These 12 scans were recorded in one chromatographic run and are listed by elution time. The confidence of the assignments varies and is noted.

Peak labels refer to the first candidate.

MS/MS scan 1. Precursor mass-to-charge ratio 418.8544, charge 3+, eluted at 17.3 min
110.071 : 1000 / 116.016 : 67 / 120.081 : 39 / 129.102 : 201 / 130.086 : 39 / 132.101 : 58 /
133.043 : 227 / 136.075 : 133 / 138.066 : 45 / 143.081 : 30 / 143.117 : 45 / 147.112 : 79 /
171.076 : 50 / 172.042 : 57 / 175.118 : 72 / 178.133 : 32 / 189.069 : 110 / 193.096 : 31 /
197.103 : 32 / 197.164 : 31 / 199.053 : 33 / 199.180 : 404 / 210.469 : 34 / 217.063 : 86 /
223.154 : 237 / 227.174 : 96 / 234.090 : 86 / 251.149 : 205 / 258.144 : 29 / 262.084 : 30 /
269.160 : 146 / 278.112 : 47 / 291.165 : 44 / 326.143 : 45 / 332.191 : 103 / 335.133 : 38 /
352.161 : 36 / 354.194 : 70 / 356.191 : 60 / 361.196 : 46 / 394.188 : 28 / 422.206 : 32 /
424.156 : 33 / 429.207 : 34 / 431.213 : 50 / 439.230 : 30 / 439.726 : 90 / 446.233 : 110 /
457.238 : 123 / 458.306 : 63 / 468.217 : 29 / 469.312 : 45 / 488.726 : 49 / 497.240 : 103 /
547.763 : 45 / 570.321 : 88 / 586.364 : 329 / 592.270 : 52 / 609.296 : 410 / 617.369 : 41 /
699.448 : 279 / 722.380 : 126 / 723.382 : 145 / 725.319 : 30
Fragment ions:
- 132.101: y1
- 269.160: y2
- 356.191: y3
- 457.238: y4
- 570.321: y5
- 354.194: y6 2+
- 439.726: y8 2+
- 497.240: y9 2+
- 547.763: y10 2+
- 262.084: b2
- 251.149: y2-H2O
- 439.230: y4-H2O
- 431.213: y8-NH3 2+
- 488.726: y9-NH3 2+
- 133.043: a1
- 234.090: a2
- 326.143: int. TSH
- 424.156: int. DGNH
- 110.071: H immonium
Best hit: C[Carbamidomethyl]TDGNHLTSHL
How sure: 99%
Other candidates: nothing close

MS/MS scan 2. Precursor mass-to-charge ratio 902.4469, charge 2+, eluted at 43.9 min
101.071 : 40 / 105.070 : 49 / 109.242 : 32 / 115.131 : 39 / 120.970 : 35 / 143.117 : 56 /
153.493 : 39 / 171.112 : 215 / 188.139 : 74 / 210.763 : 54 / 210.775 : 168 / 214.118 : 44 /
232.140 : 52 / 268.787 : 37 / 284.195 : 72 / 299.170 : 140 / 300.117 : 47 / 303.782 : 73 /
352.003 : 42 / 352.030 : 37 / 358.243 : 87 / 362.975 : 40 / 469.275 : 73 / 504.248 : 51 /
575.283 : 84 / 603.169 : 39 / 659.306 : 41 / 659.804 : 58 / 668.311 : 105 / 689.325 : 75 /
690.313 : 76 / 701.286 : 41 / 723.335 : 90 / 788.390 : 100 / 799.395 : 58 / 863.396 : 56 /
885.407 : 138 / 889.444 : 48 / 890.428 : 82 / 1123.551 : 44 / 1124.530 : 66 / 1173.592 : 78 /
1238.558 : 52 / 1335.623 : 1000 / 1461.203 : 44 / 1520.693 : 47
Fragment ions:
- 232.140: y2
- 504.248: y5
- 575.283: y6
- 689.325: y7
- 788.390: y8
- 889.444: y9
- 1123.551: y11
- 1238.558: y12
- 1335.623: y13
- 668.311: y13 2+
- 1520.693: y15
- 171.112: b2
- 284.195: b3
- 469.275: b5
- 659.306: y13-H2O 2+
- 659.804: y13-NH3 2+
- 723.335: y14-H2O 2+
- 143.117: a2
- 214.118: int. VN
- 299.170: int. LGQ
- 300.117: int. PN[Deamidated]S
- 101.071: Q immonium
Best hit: AVLGQPN[Deamidated]SFTVNASNAGR
How sure: 85%
Other candidates: AVLGQPNSFTVN[Deamidated]ASNAGR, 10%

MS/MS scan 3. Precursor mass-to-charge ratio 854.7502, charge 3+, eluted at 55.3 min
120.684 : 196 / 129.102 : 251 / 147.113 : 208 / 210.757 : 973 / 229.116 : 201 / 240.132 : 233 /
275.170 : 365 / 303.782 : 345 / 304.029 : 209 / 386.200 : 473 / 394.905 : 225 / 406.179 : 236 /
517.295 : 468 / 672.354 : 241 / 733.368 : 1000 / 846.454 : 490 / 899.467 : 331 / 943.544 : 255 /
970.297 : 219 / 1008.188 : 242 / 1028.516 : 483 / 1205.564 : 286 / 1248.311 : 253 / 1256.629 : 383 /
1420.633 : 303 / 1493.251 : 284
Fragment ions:
- 147.113: y1
- 275.170: y2
- 517.295: y4
- 733.368: y6
- 846.454: y7
- 1420.633: y12
- 672.354: b6
- 899.467: b9
- 1028.516: b10
- 1256.629: b12
- 129.102: y1-H2O
- 386.200: y3-H2O
- 229.116: int. LD
Best hit: ATEKELGGLELDTDDQLTN[Deamidated]IEQK via the M+1 peak
How sure: 90%
Other candidates: nothing close

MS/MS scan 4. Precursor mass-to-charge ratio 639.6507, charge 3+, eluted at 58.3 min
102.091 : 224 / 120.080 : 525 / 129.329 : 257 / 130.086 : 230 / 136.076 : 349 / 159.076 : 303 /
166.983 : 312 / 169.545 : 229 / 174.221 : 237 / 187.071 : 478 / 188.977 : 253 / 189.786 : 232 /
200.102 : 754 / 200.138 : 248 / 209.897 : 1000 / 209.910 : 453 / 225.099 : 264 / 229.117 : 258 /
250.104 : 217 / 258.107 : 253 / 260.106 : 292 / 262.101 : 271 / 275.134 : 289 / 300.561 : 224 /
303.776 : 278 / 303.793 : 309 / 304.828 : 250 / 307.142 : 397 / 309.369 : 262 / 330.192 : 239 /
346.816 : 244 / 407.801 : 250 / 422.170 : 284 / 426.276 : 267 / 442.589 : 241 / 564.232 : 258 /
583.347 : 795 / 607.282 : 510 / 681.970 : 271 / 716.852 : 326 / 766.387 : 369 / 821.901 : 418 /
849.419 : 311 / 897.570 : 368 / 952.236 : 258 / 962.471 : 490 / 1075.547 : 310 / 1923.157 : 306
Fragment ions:
- 307.142: y2
- 422.170: y3
- 607.282: y4
- 962.471: y7
- 1075.547: y8
- 716.852: y11 2+
- 766.387: y12 2+
- 187.071: b2
- 258.107: b3
- 130.086: y1-NH3
- 821.901: y13-NH3 2+
- 159.076: a2
Best hit: ADAQVEDLLNQLK[Carbamidomethyl]DC[Carbamidomethyl]K
How sure: 75%
Other candidates: nothing close

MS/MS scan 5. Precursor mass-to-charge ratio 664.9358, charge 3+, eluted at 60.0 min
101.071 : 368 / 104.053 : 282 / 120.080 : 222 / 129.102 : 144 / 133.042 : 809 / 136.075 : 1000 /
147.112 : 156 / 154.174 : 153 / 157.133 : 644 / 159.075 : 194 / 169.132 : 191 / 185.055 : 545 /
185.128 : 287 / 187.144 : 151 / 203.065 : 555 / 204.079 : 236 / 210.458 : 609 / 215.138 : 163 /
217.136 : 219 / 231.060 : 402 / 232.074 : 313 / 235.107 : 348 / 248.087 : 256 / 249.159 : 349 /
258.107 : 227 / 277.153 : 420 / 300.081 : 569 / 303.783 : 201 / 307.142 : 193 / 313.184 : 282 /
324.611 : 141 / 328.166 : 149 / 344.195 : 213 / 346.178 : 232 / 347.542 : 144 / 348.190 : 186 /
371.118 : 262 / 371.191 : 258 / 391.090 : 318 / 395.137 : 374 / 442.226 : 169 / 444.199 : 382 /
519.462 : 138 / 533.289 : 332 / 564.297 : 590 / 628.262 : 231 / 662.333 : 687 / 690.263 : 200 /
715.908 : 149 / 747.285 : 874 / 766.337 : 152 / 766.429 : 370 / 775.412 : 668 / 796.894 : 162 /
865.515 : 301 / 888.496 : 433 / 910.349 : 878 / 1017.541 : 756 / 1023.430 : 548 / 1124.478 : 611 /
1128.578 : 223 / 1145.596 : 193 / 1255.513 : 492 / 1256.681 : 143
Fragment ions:
- 147.112: y1
- 307.142: y2
- 444.199: y3
- 690.263: y5
- 747.285: y6
- 910.349: y7
- 1023.430: y8
- 1124.478: y9
- 1255.513: y10
- 628.262: y10 2+
- 766.337: y12 2+
- 231.060: b2
- 391.090: b3
- 129.102: y1-H2O
- 203.065: a2
- 328.166: int. LMT-H2O
- 346.178: int. LMT
- 348.190: int. AYL
- 395.137: int. C[Carbamidomethyl]AY
- 104.053: M immonium
- 133.042: C(cam) immonium
- 136.075: Y immonium
Best hit: DDC[Carbamidomethyl]AYLMTLYGMDHC[Carbamidomethyl]K
How sure: 75%
Other candidates: nothing close

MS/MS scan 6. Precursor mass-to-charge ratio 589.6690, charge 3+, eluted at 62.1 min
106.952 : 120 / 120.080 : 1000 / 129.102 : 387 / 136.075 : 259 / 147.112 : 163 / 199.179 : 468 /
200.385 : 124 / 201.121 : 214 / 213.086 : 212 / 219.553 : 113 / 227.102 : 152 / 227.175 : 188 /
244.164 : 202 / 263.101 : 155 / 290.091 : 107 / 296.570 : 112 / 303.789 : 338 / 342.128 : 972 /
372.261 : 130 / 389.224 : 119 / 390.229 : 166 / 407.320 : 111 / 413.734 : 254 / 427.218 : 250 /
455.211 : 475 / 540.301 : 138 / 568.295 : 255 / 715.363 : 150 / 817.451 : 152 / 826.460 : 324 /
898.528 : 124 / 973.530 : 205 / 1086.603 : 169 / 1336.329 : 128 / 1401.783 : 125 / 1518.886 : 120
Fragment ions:
- 147.112: y1
- 244.164: y2
- 372.261: y3
- 826.460: y7
- 413.734: y7 2+
- 973.530: y8
- 1086.603: y9
- 227.175: b2
- 568.295: b5
- 129.102: y1-H2O
- 199.179: a2
- 540.301: a5
- 342.128: int. PDE
- 455.211: int. LPDE
- 715.363: int. PDEILF
- 120.080: F immonium
Best hit: ILPDEILFPEDIKPK
How sure: 99%
Other candidates: nothing close

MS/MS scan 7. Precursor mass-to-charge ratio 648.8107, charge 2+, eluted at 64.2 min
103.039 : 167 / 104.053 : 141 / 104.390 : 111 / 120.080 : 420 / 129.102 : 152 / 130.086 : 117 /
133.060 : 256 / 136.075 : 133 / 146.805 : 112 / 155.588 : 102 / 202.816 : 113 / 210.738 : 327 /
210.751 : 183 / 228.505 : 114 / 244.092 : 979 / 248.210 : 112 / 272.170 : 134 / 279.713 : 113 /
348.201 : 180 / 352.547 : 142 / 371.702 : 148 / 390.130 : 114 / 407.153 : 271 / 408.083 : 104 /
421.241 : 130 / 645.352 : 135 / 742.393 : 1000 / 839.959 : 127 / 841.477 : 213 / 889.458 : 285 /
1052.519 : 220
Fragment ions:
- 645.352: y5
- 742.393: y6
- 371.702: y6 2+
- 889.458: y7
- 1052.519: y8
- 244.092: b2
- 407.153: b3
- 390.130: b3-NH3
- 120.080: F immonium
- 136.075: Y immonium
Best hit: DQYFPGLNWR via the M+1 peak
How sure: 80%
Other candidates: nothing close

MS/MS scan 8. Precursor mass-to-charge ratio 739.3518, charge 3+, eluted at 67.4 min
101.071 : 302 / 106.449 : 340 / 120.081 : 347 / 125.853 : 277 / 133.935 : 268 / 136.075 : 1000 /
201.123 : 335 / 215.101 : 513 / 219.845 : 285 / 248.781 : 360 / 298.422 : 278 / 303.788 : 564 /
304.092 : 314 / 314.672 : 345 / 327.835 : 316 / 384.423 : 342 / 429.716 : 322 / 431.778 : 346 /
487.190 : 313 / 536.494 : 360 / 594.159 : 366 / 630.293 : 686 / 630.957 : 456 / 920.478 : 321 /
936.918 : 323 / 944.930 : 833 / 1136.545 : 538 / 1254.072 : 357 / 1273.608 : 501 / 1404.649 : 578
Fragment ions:
- 920.478: y7
- 1136.545: y9
- 1273.608: y10
- 1404.649: y11
- 944.930: y15 2+
- 630.293: y15 3+
- 215.101: b2
- 120.081: F immonium
Best hit: VDIPC[Carbamidomethyl]NIMHTDNFLEEIR
How sure: 90%
Other candidates: nothing close

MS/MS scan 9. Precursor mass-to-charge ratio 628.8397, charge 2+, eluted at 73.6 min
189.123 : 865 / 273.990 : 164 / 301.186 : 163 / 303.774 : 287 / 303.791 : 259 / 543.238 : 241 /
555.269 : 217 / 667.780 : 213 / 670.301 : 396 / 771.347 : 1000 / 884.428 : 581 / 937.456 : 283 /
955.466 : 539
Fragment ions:
- 189.123: y2
- 543.238: b5
- 771.347: b7
- 884.428: b8
- 955.466: b9
- 937.456: b9-H2O
- 670.301: int. PTQDLD
Best hit: TPTQDLDIALLG
How sure: 90%
Other candidates: nothing close

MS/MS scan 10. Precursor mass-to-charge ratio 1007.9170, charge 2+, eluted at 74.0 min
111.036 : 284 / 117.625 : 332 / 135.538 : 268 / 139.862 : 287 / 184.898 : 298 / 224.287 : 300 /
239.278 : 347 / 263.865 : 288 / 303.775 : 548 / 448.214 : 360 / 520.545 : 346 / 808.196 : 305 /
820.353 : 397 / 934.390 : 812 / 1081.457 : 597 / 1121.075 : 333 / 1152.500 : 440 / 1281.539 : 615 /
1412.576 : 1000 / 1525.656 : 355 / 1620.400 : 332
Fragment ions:
- 448.214: y4
- 820.353: y7
- 1152.500: y10
- 1281.539: y11
- 1412.576: y12
- 1525.656: y13
- 934.390: b9
- 1081.457: b10
Best hit: GSESEIMEAFNAWDSEGR
How sure: 90%
Other candidates: nothing close

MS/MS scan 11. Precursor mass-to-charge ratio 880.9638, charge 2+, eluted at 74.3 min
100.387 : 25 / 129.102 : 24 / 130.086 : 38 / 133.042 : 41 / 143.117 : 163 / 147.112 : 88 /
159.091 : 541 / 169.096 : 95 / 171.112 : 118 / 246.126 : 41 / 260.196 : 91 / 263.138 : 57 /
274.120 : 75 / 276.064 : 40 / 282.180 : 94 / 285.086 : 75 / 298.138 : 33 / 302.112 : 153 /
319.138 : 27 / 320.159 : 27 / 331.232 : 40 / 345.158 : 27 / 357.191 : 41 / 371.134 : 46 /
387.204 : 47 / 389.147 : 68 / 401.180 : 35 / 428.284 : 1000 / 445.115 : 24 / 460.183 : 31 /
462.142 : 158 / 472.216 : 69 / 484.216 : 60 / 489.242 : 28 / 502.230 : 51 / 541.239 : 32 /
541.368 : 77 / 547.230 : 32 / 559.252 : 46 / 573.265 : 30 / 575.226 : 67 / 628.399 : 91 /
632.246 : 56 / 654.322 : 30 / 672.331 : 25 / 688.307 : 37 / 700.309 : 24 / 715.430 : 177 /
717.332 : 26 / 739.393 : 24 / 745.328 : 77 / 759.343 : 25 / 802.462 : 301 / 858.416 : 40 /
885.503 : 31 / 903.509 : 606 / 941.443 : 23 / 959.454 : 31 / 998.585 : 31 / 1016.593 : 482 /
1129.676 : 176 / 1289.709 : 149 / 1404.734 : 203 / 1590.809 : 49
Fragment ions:
- 147.112: y1
- 260.196: y2
- 331.232: y3
- 428.284: y4
- 541.368: y5
- 628.399: y6
- 715.430: y7
- 802.462: y8
- 903.509: y9
- 1016.593: y10
- 1129.676: y11
- 1289.709: y12
- 1404.734: y13
- 1590.809: y14
- 171.112: b2
- 357.191: b3
- 472.216: b4
- 632.246: b5
- 745.328: b6
- 858.416: b7
- 959.454: b8
- 129.102: y1-H2O
- 130.086: y1-NH3
- 885.503: y9-H2O
- 998.585: y10-H2O
- 941.443: b8-H2O
- 143.117: a2
- 717.332: a6
- 169.096: int. PA
- 246.126: int. C[Carbamidomethyl]L-CO
- 274.120: int. C[Carbamidomethyl]L
- 276.064: int. DC[Carbamidomethyl]
- 282.180: int. LPA
- 302.112: int. WD
- 387.204: int. C[Carbamidomethyl]LL
- 389.147: int. DC[Carbamidomethyl]L
- 401.180: int. VWD
- 462.142: int. WDC[Carbamidomethyl]
- 502.230: int. DC[Carbamidomethyl]LL
- 575.226: int. WDC[Carbamidomethyl]L
- 133.042: C(cam) immonium
- 159.091: W immonium
Best hit: AVWDC[Carbamidomethyl]LLTSSSLPAIK
How sure: 99%
Other candidates: nothing close

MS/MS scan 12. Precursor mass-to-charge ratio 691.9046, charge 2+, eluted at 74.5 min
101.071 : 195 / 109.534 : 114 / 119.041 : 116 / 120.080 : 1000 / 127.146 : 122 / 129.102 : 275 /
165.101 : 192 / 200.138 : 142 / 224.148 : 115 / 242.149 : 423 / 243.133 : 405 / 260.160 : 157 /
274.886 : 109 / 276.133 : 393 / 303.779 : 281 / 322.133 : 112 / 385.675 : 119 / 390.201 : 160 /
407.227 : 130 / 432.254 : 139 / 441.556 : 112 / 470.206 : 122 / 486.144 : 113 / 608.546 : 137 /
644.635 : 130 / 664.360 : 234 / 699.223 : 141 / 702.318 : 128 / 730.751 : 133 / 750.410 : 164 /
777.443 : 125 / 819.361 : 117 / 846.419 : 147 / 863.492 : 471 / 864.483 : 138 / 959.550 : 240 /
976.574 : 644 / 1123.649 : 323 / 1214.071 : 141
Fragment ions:
- 260.160: y2
- 407.227: y3
- 200.138: b2
- 750.410: b7
- 863.492: b8
- 432.254: b8 2+
- 976.574: b9
- 1123.649: b10
- 242.149: y2-H2O
- 243.133: y2-NH3
- 390.201: y3-NH3
- 959.550: b9-NH3
- 276.133: int. FQ
- 664.360: int. PPLENL
- 101.071: Q immonium
- 120.080: F immonium
Best hit: KAPPLENLIFQI
How sure: 90%
Other candidates: nothing close

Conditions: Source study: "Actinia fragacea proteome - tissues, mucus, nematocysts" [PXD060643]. The sample derives from Actinia fragacea. Proteome survey of the sea anemone Actinia fragacea, comparing the venomous nematocyst extract with four tissues (acrorhagi, tentacles, mesenteric filaments, column) and mucus secretion. Nematocysts were isolated from pooled tentacles of specimen batches, and tissues and mucus were dissected from three specimens, to catalogue toxins, antimicrobial peptides and other bioactive proteins. Sample conditions: extract: SDT buffer protein extract, trypsin digest. The sample was digested using trypsin. Fragmentation: HCD; instrument: Q Exactive HF.